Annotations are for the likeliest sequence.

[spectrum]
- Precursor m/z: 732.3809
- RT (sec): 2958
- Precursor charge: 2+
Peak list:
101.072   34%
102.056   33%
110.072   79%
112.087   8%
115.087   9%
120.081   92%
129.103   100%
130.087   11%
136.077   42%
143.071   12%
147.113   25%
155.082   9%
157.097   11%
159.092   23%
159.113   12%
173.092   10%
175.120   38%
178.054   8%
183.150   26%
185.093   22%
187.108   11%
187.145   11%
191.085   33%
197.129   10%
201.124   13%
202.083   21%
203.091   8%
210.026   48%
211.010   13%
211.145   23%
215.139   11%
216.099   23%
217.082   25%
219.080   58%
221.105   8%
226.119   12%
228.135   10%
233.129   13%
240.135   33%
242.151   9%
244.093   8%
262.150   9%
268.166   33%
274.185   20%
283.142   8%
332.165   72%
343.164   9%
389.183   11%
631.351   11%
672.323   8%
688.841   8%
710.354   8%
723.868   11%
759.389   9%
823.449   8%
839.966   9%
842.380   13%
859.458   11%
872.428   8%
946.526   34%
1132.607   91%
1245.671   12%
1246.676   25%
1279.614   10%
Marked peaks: y11 = 1132.607 | b3 = 332.165 | b2 = 219.080 | y1 = 175.120 | y9 = 946.526 | b3-CH4SO = 268.166 | a2 = 191.085 | E immonium = 102.056 | y12 = 1245.671 | y6 = 631.351 | parent-NH3²⁺ = 723.868 | b4 = 389.183 | y2 = 262.150 | b2-CH4SO = 155.082 | int(AIG) = 242.151 | R-NH3 immonium = 112.087
Best candidate: M(ox)AIGETLTNIAASR
Confidence: 0.99
Elemental formula: C60H106N18O22S | Monoisotopic mass: 1462.7450 Da | Matched intensity: 33% | Backbone bonds with an ion: 7 of 13 | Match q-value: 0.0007 | Observed mass: 1462.747 Da

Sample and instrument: Protease for the digest: trypsin. Spectra were recorded on Q Exactive HF using HCD fragmentation.